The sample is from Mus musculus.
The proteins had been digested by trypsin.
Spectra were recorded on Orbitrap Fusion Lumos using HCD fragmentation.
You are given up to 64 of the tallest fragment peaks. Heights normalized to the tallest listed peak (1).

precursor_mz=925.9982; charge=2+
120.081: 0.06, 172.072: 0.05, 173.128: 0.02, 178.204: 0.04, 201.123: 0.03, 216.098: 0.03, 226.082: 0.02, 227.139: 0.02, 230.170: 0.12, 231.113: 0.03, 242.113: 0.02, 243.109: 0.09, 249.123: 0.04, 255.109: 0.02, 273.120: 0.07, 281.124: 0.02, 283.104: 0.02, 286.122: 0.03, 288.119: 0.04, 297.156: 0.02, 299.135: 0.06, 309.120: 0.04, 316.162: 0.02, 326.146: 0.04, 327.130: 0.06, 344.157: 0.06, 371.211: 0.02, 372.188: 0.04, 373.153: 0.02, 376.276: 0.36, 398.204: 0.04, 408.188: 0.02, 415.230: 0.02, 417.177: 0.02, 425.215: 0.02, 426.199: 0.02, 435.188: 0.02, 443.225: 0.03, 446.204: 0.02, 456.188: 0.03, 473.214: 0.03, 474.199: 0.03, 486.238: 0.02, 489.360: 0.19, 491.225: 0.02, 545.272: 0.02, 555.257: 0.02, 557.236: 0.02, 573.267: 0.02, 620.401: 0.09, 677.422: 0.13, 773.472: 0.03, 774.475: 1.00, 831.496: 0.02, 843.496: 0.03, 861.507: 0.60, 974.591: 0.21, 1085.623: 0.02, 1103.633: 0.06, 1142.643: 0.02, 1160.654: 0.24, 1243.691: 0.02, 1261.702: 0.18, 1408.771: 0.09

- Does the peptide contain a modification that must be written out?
  Yes, specifically a TMT 6/10/11-plex tag on K16.

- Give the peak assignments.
  376.276 [y1]; 489.360 [y2]; 620.401 [y3]; 677.422 [y4]; 774.475 [y5]; 861.507 [y6]; 974.591 [y7]; 1103.633 [y8]; 1160.654 [y9]; 1261.702 [y10]; 1408.771 [y11]; 201.123 [b2]; 372.188 [b4]; 443.225 [b5]; 843.496 [y6-H2O]; 1085.623 [y8-H2O]; 1142.643 [y9-H2O]; 1243.691 [y10-H2O]; 297.156 [b3-H2O]; 425.215 [b5-H2O]; 426.199 [b5-NH3]; 573.267 [b6-NH3]; 173.128 [a2]; 415.230 [a5]; 172.072 [internal NG]; 216.098 [internal TN]; 231.113 [internal FT-H2O]; 242.113 [internal SPG]; 243.109 [internal NGA]; 249.123 [internal FT]; 255.109 [internal TNG-H2O]; 273.120 [internal TNG]; 286.122 [internal PGM]; 288.119 [internal TGE]; 344.157 [internal TNGA]; 373.153 [internal SPGM]; 435.188 [internal FTGE]; 120.081 [imm F]; 230.170 [tag ion]

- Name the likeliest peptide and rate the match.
  VTNGAFTGEISPGMIK(tmt)
Certainty: 0.99

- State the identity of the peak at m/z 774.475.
  Ion y5 is the peak at m/z 774.475: the last 5 residues (PGMIK), charge 1+.

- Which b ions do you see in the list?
  b2, b4 and b5.

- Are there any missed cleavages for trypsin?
  It has none.